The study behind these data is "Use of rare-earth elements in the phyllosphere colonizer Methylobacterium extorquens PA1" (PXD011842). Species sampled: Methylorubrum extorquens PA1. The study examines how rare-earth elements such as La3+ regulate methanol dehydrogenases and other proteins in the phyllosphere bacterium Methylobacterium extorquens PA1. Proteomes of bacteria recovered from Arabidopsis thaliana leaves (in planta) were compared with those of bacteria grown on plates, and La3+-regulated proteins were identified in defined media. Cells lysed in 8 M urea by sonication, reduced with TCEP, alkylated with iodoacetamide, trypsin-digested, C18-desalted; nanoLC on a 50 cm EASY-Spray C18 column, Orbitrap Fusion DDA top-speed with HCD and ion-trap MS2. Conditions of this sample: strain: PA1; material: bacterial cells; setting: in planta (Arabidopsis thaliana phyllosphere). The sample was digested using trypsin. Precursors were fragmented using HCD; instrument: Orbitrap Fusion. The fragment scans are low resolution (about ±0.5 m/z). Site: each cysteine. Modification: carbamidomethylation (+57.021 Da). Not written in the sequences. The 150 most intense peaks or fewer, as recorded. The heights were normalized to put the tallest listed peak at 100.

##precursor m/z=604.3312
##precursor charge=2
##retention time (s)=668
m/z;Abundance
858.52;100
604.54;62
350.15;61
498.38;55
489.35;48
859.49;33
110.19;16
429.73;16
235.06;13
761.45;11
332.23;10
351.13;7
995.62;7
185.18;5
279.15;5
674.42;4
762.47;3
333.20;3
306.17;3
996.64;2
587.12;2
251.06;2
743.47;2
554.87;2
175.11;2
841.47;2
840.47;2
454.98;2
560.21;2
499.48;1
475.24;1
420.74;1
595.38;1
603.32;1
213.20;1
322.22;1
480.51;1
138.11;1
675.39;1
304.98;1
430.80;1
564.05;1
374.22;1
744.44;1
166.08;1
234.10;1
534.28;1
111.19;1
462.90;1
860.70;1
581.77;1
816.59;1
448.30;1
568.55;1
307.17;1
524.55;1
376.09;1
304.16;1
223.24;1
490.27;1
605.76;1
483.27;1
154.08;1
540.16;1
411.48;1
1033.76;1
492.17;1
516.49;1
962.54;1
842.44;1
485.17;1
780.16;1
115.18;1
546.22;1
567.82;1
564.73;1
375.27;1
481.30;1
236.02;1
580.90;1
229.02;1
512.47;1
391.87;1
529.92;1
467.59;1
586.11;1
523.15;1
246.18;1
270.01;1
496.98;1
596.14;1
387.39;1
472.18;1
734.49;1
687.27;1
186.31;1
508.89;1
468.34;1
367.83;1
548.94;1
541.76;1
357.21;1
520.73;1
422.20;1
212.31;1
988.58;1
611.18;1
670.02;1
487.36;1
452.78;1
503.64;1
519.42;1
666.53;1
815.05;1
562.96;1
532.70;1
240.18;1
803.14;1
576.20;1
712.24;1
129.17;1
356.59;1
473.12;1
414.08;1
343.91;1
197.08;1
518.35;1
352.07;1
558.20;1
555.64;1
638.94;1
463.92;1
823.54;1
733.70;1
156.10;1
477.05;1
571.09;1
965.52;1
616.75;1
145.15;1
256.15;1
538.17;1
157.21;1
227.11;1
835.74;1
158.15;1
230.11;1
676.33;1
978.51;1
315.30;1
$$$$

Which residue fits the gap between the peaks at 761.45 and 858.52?
The interval measures 97.07 and matches proline (P), residue mass 97.05.

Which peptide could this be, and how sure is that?
VIHPSAQTGAAR (confidence 99%)

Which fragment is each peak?
858.52 -> y9, 350.15 -> b3, 498.38 -> y10++, 489.35 -> y10-H2O++, 859.49 -> y9 13C, 110.19 -> H immonium, 429.73 -> y9++, 761.45 -> y8, 332.23 -> b3-H2O, 351.13 -> b3 13C, 995.62 -> y10, 185.18 -> a2, 674.42 -> y7, 762.47 -> y8 13C, 996.64 -> y10 13C, 743.47 -> y8-H2O, 554.87 -> y11++, 675.39 -> y7 13C, 744.44 -> y8-H2O 13C

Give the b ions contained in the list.
b3.

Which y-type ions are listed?
y7, y8, y9, y10 and y11.